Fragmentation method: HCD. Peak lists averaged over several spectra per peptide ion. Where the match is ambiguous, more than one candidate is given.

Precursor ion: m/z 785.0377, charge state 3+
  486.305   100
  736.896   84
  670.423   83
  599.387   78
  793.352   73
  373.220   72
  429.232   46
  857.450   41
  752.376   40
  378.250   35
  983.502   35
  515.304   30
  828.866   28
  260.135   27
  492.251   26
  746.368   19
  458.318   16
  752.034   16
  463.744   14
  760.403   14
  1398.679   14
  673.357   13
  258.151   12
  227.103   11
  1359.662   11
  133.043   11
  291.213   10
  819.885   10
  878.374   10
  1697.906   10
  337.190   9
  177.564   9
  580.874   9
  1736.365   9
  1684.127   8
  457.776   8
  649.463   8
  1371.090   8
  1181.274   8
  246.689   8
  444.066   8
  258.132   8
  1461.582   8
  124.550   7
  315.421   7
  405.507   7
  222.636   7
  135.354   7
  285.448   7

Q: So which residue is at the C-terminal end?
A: K (lysine).

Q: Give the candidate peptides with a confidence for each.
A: [+144.1021]-DIILAPESC[+57.0215]EGS[+79.9663]PSSAHSK[+144.1021], probability 99%

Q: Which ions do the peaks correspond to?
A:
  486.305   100 [b3]
  736.896   84 [n/a]
  670.423   83 [b5]
  599.387   78 [b4]
  793.352   73 [y14-H3PO4++]
  373.220   72 [b2]
  429.232   46 [y7++]
  857.450   41 [y7]
  752.376   40 [prec-H3PO4+++]
  378.250   35 [y2]
  983.502   35 [y9-H3PO4]
  515.304   30 [y3]
  828.866   28 [y15-H3PO4++]
  260.135   27 [b1]
  492.251   26 [y9-H3PO4++]
  746.368   19 [n/a]
  458.318   16 [n/a]
  752.034   16 [n/a]
  463.744   14 [y8-H3PO4++]
  760.403   14 [y6]
  1398.679   14 [b12-H3PO4]
  673.357   13 [n/a]
  258.151   12 [y3++]
  227.103   11 [internal PE]
  1359.662   11 [n/a]
  133.043   11 [imm C(cam)]
  291.213   10 [y1]
  819.885   10 [n/a]
  878.374   10 [n/a]
  1697.906   10 [n/a]
  337.190   9 [y5++]
  177.564   9 [n/a]
  580.874   9 [n/a]
  1736.365   9 [n/a]
  1684.127   8 [n/a]
  457.776   8 [n/a]
  649.463   8 [n/a]
  1371.090   8 [n/a]
  1181.274   8 [n/a]
  246.689   8 [n/a]
  444.066   8 [n/a]
  258.132   8 [n/a]
  1461.582   8 [n/a]
  124.550   7 [n/a]
  315.421   7 [n/a]
  405.507   7 [n/a]
  222.636   7 [n/a]
  135.354   7 [n/a]
  285.448   7 [n/a]

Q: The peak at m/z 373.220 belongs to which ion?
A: Peak m/z 373.220 -> b2: the first 2 residues (DI), charge 1+.

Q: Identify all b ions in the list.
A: b1, b2, b3, b4 and b5.